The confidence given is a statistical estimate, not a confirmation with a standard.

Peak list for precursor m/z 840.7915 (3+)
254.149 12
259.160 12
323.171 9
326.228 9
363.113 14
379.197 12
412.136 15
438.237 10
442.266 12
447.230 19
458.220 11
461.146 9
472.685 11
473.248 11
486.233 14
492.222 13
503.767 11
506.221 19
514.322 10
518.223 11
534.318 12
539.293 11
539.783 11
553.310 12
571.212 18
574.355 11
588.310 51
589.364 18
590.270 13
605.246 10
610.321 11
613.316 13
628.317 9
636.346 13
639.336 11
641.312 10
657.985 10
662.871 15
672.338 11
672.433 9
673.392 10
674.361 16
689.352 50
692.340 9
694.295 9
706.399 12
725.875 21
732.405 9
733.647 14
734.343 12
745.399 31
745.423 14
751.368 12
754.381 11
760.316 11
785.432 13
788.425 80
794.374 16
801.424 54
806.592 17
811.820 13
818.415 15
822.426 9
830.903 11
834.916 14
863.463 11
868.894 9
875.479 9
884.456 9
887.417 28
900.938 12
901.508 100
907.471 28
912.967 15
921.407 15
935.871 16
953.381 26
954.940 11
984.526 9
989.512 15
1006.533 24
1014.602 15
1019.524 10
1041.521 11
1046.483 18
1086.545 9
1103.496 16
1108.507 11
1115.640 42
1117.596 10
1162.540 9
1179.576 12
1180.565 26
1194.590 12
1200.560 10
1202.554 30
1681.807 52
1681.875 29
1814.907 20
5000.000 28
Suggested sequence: ILFDIFEDDALITLIVTGIDQR (90%)
Mods: none | Chemical formula: C116H186N26O36 | Theoretical neutral mass: 2519.3523 Da | Precursor error: +0.1 ppm | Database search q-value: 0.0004 | Measured neutral mass: 2519.353 Da
Assignments:
588.31,y5+
672.34,y6-NH3+
689.35,y6+
788.43,y7+
901.51,y8+
1014.60,y9+
1108.51,b9+
1115.64,y10+
1179.58,b10+

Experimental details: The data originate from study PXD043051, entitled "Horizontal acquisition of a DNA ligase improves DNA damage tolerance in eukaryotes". Species: Adineta vaga. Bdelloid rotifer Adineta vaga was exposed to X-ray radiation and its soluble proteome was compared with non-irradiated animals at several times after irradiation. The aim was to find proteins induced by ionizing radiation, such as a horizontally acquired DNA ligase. Sample conditions: material: whole animal soluble protein extract. Protein cleavage by trypsin. Spectrometer: timsTOF Pro.